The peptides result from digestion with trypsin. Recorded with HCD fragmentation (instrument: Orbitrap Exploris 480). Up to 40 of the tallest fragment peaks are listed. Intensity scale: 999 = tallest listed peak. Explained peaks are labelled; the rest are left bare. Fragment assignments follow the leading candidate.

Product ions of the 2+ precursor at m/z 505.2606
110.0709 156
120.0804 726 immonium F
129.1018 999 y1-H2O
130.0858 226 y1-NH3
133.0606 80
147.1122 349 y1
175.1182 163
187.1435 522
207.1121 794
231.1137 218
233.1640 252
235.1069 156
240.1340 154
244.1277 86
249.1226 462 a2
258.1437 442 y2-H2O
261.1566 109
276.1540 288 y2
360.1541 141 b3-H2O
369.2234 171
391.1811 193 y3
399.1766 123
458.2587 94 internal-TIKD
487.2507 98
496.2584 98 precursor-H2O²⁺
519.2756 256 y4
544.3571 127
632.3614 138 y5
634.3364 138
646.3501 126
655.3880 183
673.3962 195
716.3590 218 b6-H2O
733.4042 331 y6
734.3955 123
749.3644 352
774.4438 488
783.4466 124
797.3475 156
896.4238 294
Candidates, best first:
1. EFTIKDEK, confident
Chemical formula: C45H72N10O16
Mass error: -6.1 ppm
Cleavages seen: 6 of 7
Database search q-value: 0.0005